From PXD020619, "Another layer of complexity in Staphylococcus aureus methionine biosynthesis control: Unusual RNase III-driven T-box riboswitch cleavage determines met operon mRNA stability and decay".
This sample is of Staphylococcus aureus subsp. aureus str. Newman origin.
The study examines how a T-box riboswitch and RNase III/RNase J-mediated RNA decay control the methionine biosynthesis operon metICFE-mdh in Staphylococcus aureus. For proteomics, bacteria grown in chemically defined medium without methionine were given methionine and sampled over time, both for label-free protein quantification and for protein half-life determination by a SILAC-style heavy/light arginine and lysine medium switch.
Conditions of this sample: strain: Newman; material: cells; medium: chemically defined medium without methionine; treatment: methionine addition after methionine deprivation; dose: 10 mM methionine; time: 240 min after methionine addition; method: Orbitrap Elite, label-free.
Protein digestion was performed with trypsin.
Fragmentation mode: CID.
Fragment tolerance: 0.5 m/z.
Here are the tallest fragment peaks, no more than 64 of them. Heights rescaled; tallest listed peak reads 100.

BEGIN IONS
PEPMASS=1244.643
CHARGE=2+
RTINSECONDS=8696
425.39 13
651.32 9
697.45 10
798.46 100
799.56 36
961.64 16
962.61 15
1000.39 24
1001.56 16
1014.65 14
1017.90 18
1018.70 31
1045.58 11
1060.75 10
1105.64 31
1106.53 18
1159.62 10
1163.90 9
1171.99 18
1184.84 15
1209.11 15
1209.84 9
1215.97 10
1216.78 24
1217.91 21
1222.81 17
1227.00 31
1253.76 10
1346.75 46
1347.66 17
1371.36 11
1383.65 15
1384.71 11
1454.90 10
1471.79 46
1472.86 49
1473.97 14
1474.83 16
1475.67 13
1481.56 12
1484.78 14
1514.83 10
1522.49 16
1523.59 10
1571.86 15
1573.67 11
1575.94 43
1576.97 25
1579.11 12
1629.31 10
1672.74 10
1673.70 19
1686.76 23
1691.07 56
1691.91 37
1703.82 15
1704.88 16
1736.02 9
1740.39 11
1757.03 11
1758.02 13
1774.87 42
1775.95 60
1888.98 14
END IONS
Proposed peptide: EMLNLIAQTQLQSGYPYLMFK
Conf.: very likely
Modifications: none | Elemental formula: C114H178N26O32S2 | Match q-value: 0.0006 | From protein: Ribonucleoside-diphosphate reductase (nrdE, A0A0H3KF30) | Position in protein: 359-379 | Neutral mass: 2487.271 Da
Fragment ions:
798.46: y6
1691.07: b15
1346.75: y11
1575.94: y13
1774.87: y15
1691.91: b15+i
799.56: y6+i
1105.64: y9
1018.70: y8
1576.97: y13+i
1106.53: y9+i
1347.66: y11+i
1474.83: y12
961.64: y7
1704.88: y14+i
1703.82: y14
1383.65: b12
1014.65: b9
1758.02: y15-NH3
1475.67: y12+i
425.39: y3
1384.71: b12+i
1757.03: y15-H2O
697.45: b6-NH3